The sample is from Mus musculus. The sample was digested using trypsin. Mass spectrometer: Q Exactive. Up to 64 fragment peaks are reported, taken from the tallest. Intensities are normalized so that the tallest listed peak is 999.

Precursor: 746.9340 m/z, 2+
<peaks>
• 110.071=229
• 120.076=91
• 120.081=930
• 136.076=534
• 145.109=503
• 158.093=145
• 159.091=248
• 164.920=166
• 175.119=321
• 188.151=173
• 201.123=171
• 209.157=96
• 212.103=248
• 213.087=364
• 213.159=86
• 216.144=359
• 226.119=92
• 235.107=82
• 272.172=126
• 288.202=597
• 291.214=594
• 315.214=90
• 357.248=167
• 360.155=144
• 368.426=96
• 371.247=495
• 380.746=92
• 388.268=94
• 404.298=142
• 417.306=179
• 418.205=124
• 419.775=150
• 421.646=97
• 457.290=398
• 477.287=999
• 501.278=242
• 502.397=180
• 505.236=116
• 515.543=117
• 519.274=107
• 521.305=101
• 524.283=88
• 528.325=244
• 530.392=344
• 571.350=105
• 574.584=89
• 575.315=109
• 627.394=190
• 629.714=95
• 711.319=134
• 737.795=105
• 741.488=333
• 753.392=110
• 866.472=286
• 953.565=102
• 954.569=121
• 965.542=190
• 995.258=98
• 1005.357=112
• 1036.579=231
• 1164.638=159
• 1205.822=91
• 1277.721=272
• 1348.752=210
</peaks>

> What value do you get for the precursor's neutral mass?
Take the m/z, subtract 1.00728, multiply what remains by 2, and you get 1491.853 Da.

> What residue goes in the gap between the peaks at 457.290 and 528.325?
Spacing 71.035 -> alanine (A), residue mass 71.037.

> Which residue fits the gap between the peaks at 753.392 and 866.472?
Between the peaks lies a gap of 113.080, matching leucine or isoleucine (L/I), for which the residue mass is 113.084.

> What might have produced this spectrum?
[+144.1021]-AIQAVLSLYASGR [99%]

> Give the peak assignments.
{"136.076": "immonium Y", "145.109": "whole tag", "158.093": "y1-NH3", "175.119": "y1", "188.151": "a1", "216.144": "b1", "457.290": "b3", "528.325": "b4", "627.394": "b5", "753.392": "y7", "866.472": "y8", "965.542": "y9", "1036.579": "y10", "1164.638": "y11", "1277.721": "y12"}

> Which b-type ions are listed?
b1, b3, b4 and b5.

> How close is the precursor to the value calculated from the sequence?
We calculate m/z 746.9338, so the error is +0.2 ppm.

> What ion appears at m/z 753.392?
At m/z 753.392: y7, corresponding to the last 7 residues (SLYASGR), charge 1+.

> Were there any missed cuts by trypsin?
Missed sites: 0.